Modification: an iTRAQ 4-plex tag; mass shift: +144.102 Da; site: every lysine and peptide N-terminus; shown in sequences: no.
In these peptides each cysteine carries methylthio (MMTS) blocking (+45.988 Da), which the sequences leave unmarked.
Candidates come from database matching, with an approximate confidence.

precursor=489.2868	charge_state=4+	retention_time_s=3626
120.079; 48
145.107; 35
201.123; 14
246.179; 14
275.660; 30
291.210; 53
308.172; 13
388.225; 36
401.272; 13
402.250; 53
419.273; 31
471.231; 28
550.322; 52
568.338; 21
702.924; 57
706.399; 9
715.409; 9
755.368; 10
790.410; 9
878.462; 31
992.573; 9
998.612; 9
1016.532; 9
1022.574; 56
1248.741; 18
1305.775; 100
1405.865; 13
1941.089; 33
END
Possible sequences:
1. YIVDKDLLGVMQK: 99%
Chemical formula: C81[13C]9H152N19[15N]3O23S | Backbone bonds with an ion: 8 of 12 | Neutral mass: 1953.118 Da | Order taken from the database: I2-D6
Fragment assignments: 1305.78 (b9); 702.92 (b10^2); 1022.57 (b6); 291.21 (y1); 402.25 (y2-NH3); 550.32 (y3); 419.27 (y2); 275.66 (y3^2); 568.34 (b7^2); 1248.74 (b8); 308.17 (b1); 706.40 (y5)

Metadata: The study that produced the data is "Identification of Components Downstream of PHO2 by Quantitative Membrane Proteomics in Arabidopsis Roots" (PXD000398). The sample analysed here came from Arabidopsis thaliana. Root membrane proteins were digested with trypsin, labelled with iTRAQ 4-plex and fractionated by SCX. LC-MS/MS ran on a Waters Q-TOF Premier (replicate 1) or an AB SCIEX TripleTOF 5600 (replicates 2 and 3). The sample: material: root; fraction: SCX fraction 48. Protein digestion was performed with trypsin. Instrument: TripleTOF 5600.